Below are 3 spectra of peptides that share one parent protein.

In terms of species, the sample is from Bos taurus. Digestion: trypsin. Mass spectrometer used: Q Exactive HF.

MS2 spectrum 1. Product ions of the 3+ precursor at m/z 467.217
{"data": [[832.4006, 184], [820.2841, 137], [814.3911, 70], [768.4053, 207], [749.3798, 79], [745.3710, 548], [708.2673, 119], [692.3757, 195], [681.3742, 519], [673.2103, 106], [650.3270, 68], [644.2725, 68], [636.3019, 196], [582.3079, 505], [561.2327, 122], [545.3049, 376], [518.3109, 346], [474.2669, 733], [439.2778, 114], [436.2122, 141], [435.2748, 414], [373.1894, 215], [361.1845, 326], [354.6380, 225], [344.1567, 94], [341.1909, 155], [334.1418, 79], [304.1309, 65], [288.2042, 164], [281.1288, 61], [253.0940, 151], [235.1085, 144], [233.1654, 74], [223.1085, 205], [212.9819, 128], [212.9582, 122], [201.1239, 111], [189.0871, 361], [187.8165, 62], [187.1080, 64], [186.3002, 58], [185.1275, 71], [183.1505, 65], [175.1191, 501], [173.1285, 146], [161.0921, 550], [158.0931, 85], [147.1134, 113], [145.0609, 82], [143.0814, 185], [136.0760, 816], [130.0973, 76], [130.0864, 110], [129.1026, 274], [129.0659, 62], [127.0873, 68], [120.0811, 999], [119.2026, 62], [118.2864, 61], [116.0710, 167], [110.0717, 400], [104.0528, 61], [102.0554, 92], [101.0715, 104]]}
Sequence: VGM[+15.9949]EQM[+15.9949]FALGER
Confidence in the match: firm
Labelled peaks:
101.07: imm(Q)
102.06: imm(E)
104.05: imm(M)
120.08: imm(F)
129.10: a2
158.09: y1-NH3
175.12: y1
304.13: b3
344.16: y3-NH3
361.18: y3
474.27: y4
545.30: y5
561.23: b5
644.27: b6-CH4SO
692.38: y6
708.27: b6

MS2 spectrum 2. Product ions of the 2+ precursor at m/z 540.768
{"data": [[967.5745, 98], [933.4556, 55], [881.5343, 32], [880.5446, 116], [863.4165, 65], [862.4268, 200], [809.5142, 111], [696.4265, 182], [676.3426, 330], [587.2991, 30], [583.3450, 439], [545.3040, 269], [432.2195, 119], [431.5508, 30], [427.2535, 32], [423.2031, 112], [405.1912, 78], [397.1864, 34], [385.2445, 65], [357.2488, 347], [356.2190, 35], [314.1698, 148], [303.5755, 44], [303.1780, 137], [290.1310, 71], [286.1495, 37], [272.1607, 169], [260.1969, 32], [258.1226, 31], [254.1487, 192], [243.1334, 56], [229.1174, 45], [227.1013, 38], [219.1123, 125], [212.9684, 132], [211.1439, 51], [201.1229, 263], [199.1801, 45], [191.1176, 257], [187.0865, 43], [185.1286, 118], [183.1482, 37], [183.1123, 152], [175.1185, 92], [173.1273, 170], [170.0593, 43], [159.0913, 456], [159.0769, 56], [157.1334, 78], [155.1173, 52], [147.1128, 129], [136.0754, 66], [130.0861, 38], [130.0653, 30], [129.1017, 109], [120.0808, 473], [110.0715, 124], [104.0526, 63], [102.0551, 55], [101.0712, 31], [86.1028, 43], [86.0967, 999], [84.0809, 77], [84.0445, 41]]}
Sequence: FAWMIEQR
Confidence in the match: firm
Labelled peaks:
84.04: imm(E-H2O)
86.10: imm(L/I)
101.07: imm(Q)
102.06: imm(E)
104.05: imm(M)
120.08: imm(F)
159.09: imm(W)
175.12: y1
191.12: a2
219.11: b2
243.13: int IE
258.12: int AW
286.15: y2-NH3
303.18: y2
405.19: b3
423.20: y6-NH3++
432.22: y3
545.30: y4
676.34: y5
862.43: y6
933.46: y7
Likely interfering peptide: LSALLPEPLK, 2+, precursor 540.84. Ions: y1 147.11, b2 201.12, y2 260.20, b3 272.16, y3 357.25, b4 385.24, y5 583.35, y6 696.43, y7 809.51, y8 880.54, y9 967.57

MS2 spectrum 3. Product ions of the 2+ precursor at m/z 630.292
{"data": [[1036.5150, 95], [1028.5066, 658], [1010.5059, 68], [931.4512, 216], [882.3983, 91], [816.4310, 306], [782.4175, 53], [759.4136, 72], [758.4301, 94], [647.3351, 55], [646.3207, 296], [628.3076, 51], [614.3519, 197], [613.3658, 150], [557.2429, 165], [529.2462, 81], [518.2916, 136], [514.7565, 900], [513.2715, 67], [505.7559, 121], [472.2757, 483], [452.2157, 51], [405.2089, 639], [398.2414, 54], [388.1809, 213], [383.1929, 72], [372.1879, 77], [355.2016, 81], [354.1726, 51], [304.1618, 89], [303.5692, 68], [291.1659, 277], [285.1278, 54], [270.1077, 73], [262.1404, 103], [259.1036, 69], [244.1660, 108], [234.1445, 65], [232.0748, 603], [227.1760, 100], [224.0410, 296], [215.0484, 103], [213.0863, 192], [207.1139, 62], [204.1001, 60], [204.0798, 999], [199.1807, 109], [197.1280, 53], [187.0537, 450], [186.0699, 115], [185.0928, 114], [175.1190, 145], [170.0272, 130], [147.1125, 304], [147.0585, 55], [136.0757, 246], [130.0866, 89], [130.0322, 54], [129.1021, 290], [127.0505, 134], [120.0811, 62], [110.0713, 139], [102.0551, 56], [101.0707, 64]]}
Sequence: GC[+71.0371]PDGLC[+71.0371]PLDK
Confidence in the match: firm
Labelled peaks:
129.10: y1-H2O
130.09: y1-NH3
147.11: y1
185.09: int PD-CO
204.08: a2
213.09: int PD
232.07: b2
262.14: y2
270.11: int PDG
383.19: int PDGL
472.28: y4
505.76: y9-H2O++
514.76: y9++
628.31: y5-H2O
646.32: y5
816.43: y7
931.45: y8
1028.51: y9

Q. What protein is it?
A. Lysophosphatidic acid phosphatase type 6 (ACP6, A6H757).

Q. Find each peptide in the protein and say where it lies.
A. VGMEQMFALGER (128-139), FAWMIEQR (274-281), GCPDGLCPLDK (388-398).

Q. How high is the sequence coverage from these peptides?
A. 31 out of 429 residues (7%).